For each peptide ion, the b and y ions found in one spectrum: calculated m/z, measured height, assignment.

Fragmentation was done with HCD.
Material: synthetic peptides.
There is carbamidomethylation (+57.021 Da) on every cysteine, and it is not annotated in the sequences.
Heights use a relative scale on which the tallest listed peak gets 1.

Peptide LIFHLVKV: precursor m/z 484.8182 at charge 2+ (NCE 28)
'118.086','0.13' <y1>
'227.175','0.42' <b2>
'246.181','0.33' <y2>
'298.200','0.10' <y5++>
'345.250','0.09' <y3>
'371.734','0.50' <y6++>
'374.244','0.03' <b3>
'426.279','0.06' <b7++>
'428.276','0.19' <y7++>
'458.334','0.18' <y4>
'511.303','0.21' <b4>
'595.393','0.28' <y5>
'624.387','0.31' <b5>
'723.455','0.47' <b6>
'742.461','1.00' <y6>
'851.550','0.05' <b7>
'855.545','0.14' <y7>

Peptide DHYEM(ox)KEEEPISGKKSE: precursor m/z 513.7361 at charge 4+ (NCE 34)
'148.060','0.34' <y1>
'235.092','0.06' <y2>
'253.093','0.67' <b2>
'274.656','0.12' <y5++>
'318.172','0.30' <y6++>
'346.621','0.01' <b5++>
'363.187','0.26' <y3>
'403.157','0.01' <b9+++>
'416.156','0.16' <b3>
'423.240','0.33' <y8++>
'454.237','0.03' <y12+++>
'475.190','0.07' <b7++>
'487.761','0.03' <y9++>
'491.282','0.08' <y4>
'503.248','0.06' <y13+++>
'539.711','0.20' <b8++>
'545.199','0.20' <b4>
'548.304','0.27' <y5>
'552.283','0.08' <y10++>
'600.617','0.11' <y15+++>
'604.232','0.83' <b9++>
'606.617','0.02' <b15+++>
'616.804','0.14' <y11++>
'635.336','1.00' <y6>
'635.628','0.03' <b16+++>
'652.759','0.37' <b10++>
'680.851','0.03' <y12++>
'692.234','0.13' <b5>
'748.420','0.06' <y7>
'754.369','0.03' <y13++>
'820.329','0.01' <b6>
'845.473','0.07' <y8>
'1207.457','0.02' <b9>

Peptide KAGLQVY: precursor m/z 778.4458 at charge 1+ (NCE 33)
'182.081','0.28' <y1>
'200.139','0.22' <b2>
'257.161','0.13' <b3>
'370.245','0.41' <b4>
'409.208','0.15' <y3>
'498.303','0.50' <b5>
'579.314','0.16' <y5>
'597.372','1.00' <b6>

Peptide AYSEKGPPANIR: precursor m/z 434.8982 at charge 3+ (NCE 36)
'175.119','0.14' <y1>
'235.108','0.06' <b2>
'285.672','0.04' <y5++>
'288.203','0.05' <y2>
'334.198','0.18' <y6++>
'402.246','0.05' <y3>
'426.756','0.11' <y8++>
'473.283','0.11' <y4>
'534.793','0.03' <y10++>
'570.336','0.48' <y5>
'636.299','0.03' <b6>
'667.389','0.43' <y6>
'724.410','1.00' <y7>
'852.505','0.12' <y8>

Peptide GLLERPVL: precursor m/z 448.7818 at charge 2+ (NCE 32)
'132.102','0.11' <y1>
'171.113','0.15' <b2>
'328.223','0.07' <y3>
'333.700','0.02' <b6++>
'363.729','0.02' <y6++>
'484.324','0.19' <y4>
'569.341','0.05' <b5>
'613.367','0.68' <y5>
'726.451','1.00' <y6>
'765.462','0.04' <b7>

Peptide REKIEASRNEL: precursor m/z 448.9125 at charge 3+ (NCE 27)
'132.102','0.17' <y1>
'264.169','0.21' <b4++>
'286.151','0.11' <b2>
'328.690','0.40' <b5++>
'364.208','0.14' <b6++>
'414.246','0.54' <b3>
'466.246','0.06' <y8++>
'527.330','0.14' <b4>
'531.289','0.08' <y4>
'542.797','0.08' <b9++>
'607.318','0.63' <b10++>
'618.321','0.48' <y5>
'656.373','0.06' <b5>
'689.358','1.00' <y6>
'818.400','0.60' <y7>

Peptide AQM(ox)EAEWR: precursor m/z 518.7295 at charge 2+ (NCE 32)
'175.119','0.18' <y1>
'200.103','0.65' <b2>
'347.138','0.08' <b3>
'361.198','0.69' <y2>
'419.182','0.10' <y6++>
'476.181','0.02' <b4>
'483.211','0.04' <y7++>
'490.241','0.25' <y3>
'561.278','0.52' <y4>
'690.321','0.78' <y5>
'837.356','1.00' <y6>

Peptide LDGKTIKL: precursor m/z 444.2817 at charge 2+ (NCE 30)
'132.102','0.47' <y1>
'229.118','0.52' <b2>
'260.197','0.39' <y2>
'286.140','0.07' <b3>
'330.226','0.60' <y6++>
'373.281','0.04' <y3>
'378.734','0.28' <b7++>
'387.740','0.81' <y7++>
'414.235','0.08' <b4>
'474.329','0.21' <y4>
'515.282','0.31' <b5>
'602.424','0.04' <y5>
'628.366','0.29' <b6>
'659.445','0.74' <y6>
'756.461','0.15' <b7>
'774.472','1.00' <y7>

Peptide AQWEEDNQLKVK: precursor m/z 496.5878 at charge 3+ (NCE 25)
'147.113','0.03' <y1>
'200.103','0.25' <b2>
'246.181','0.03' <y2>
'365.235','0.02' <y6++>
'374.276','0.02' <y3>
'386.182','0.01' <b3>
'422.748','0.02' <y7++>
'487.269','0.06' <y8++>
'487.360','0.03' <y4>
'551.791','0.14' <y9++>
'615.419','0.02' <y5>
'644.830','1.00' <y10++>
'708.859','0.01' <y11++>
'729.462','0.03' <y6>
'844.489','0.02' <y7>
'973.531','0.08' <y8>
'1102.574','0.03' <y9>

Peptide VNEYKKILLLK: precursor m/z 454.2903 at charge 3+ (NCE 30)
'147.113','0.24' <y1>
'214.119','0.13' <b2>
'260.197','0.20' <y2>
'343.161','0.05' <b3>
'364.276','0.02' <y6++>
'373.281','0.10' <y3>
'428.323','0.04' <y7++>
'438.253','0.03' <b7++>
'486.365','0.14' <y4>
'509.855','0.17' <y8++>
'574.376','0.15' <y9++>
'599.449','0.11' <y5>
'631.398','1.00' <y10++>
'727.544','0.11' <y6>
'762.414','0.02' <b6>
'855.639','0.05' <y7>
'875.499','0.02' <b7>
'1018.702','0.06' <y8>

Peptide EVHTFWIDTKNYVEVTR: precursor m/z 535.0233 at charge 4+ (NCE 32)
'175.119','0.12' <y1>
'229.118','0.05' <b2>
'276.167','0.14' <y2>
'366.177','0.10' <b3>
'375.235','0.29' <y3>
'400.690','0.02' <b6++>
'467.225','0.08' <b4>
'504.278','1.00' <y4>
'504.777','0.10' <y8++>
'555.301','0.23' <y9++>
'603.346','0.16' <y5>
'612.815','0.42' <y10++>
'614.293','0.15' <b5>
'669.357','0.13' <y11++>
'686.338','0.07' <b11++>
'766.409','0.18' <y6>
'767.870','0.06' <b12++>
'800.373','0.24' <b6>
'880.452','0.35' <y7>
'913.457','0.05' <b7>
'1008.547','0.03' <y8>
'1028.484','0.03' <b8>
'1129.531','0.03' <b9>

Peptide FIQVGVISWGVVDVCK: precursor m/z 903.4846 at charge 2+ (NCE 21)
'147.113','0.07' <y1>
'261.160','0.07' <b2>
'307.143','0.28' <y2>
'389.218','0.74' <b3>
'488.287','0.30' <b4>
'521.239','0.43' <y4>
'545.308','0.23' <b5>
'620.307','0.19' <y5>
'644.377','0.70' <b6>
'719.376','0.15' <y6>
'757.461','0.46' <b7>
'773.408','0.56' <y14++>
'776.397','0.64' <y7>
'844.493','0.24' <b8>
'962.476','0.39' <y8>
'1030.572','0.08' <b9>
'1049.508','1.00' <y9>
'1162.593','0.83' <y10>
'1186.662','0.07' <b11>
'1261.661','0.21' <y11>
'1285.730','0.09' <b12>
'1318.682','0.68' <y12>
'1417.751','0.31' <y13>

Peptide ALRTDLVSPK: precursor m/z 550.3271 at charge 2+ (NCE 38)
'147.113','0.49' <y1>
'185.128','0.07' <b2>
'244.166','1.00' <y2>
'279.156','0.02' <b5++>
'331.198','0.33' <y3>
'341.230','0.08' <b3>
'428.748','0.02' <b8++>
'442.277','0.02' <b4>
'543.350','0.03' <y5>
'557.304','0.92' <b5>
'670.388','0.80' <b6>
'759.425','0.05' <y7>
'769.457','0.40' <b7>
'856.489','0.41' <b8>
'953.541','0.01' <b9>

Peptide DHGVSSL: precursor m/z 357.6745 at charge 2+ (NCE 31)
'110.071','0.30' <H immonium>
'132.102','1.00' <y1>
'219.134','0.18' <y2>
'253.093','0.19' <b2>
'310.115','0.77' <b3>
'409.183','0.27' <b4>
'496.215','0.17' <b5>